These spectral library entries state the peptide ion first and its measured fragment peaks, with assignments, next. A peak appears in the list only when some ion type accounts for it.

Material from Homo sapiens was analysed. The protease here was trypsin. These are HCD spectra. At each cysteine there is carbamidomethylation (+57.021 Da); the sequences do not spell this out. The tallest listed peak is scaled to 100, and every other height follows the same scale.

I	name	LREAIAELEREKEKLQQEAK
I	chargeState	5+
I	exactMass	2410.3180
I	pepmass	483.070
# Mass	rel_int [%]	ion
101.0716	5	imm(Q)
102.0555	21	imm(E)
127.0868	4	b2-NH3++
129.1024	75	y1-H2O+
130.0863	26	y1-NH3+
147.1129	34	y1+
173.0922	23	int EA-CO
200.1398	7	y2-H2O+
201.0873	14	int EA
201.1235	6	y2-NH3+
215.1384	8	int EL-CO
218.1499	27	y2+
225.1237	3	int EL-H2O
235.6396	5	b4++
243.1340	4	int EL
253.1659	15	b2-NH3+
270.1927	8	b2+
329.1841	4	y3-H2O+
347.1927	3	y3+
371.2408	12	a3+
382.2103	3	b3-NH3+
399.2349	31	b3+
442.2768	39	a4+
470.2721	100	b4+
475.2529	5	y4+
505.9428	3	y12+++
543.6371	13	y13+++
555.3629	18	a5+
583.3567	29	b5+
585.2993	4	y5-H2O+
586.6500	12	y14+++
603.3093	8	y5+
610.3301	24	y15+++
626.3979	3	a6+
654.3943	9	b6+
716.3918	13	y6+
758.4051	4	y12++
814.9472	7	y13++
844.4828	4	y7+
Certainty: secure, 99%

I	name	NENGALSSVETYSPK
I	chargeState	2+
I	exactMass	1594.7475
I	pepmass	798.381
# Mass	rel_int [%]	ion
129.0656	6	int GA
129.1019	24	y1-H2O+
130.0862	8	y1-NH3+
136.0757	6	imm(Y)
147.1126	11	y1+
172.0711	14	int NG
201.1230	6	int LS
216.0975	52	a2+
226.0817	40	b2-H2O+
226.1545	10	y2-H2O+
227.0655	11	b2-NH3+
229.1183	6	int VE
243.1082	26	int NGA
244.0922	61	b2+
244.1649	69	y2+
313.1872	6	y3-H2O+
331.1967	48	y3+
341.1079	12	b3-NH3+
356.1926	6	int NGAL
358.1346	14	b3+
372.1507	6	int ENGA
397.1446	6	b4-H2O+
398.1299	13	b4-NH3+
403.1811	5	int SSVE
415.1564	26	b4+
458.1968	8	a5+
468.1826	5	b5-H2O+
469.1668	16	b5-NH3+
486.1899	10	b5+
494.2607	24	y4+
582.2468	7	b6-NH3+
595.3096	29	y5+
706.3337	6	y6-H2O+
724.3502	32	y6+
823.4192	22	y7+
910.4493	41	y8+
997.4807	100	y9+
Certainty: secure, 99%

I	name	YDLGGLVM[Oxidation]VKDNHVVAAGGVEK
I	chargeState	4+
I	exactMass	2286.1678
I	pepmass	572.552
# Mass	rel_int [%]	ion
110.0718	6	imm(H)
129.1024	8	y1-H2O+
130.0866	5	y1-NH3+
136.0759	100	imm(Y)
143.1180	2	int LG-CO
147.1134	8	y1+
171.1124	5	int LG
201.1236	18	int DL-CO
228.1346	15	int LGG
229.1176	2	int DL
247.1103	2	int VM[Oxidation]
251.1029	35	a2+
258.1462	8	y2-H2O+
276.1559	7	y2+
279.0978	47	b2+
327.2026	4	int GGLV
341.2177	5	int LGGL
343.1605	6	int DLGG
351.1771	3	int NHV
432.2463	4	y4+
483.7747	2	y10++
489.2660	11	y5+
540.7965	8	y11++
556.9623	2	y16+++
560.3046	17	y6+
613.6670	4	y18+++
631.3411	34	y7+
632.6719	20	y19+++
633.0068	31	y19+++ isotope
662.3577	6	y13++
670.3651	33	y20+++
711.8936	7	y14++
712.3894	9	y14++ isotope
730.4112	57	y8+
753.4114	10	y15-CH4SO++
776.4025	5	y15-H2O++
785.4088	13	y15++
802.9408	6	y16-CH4SO++
829.4807	14	y9+
834.9449	11	y16++
916.5074	4	y19-CH4SO++
948.5046	7	y19++
966.5369	2	y10+
1195.6138	2	y12+
Certainty: secure, 99%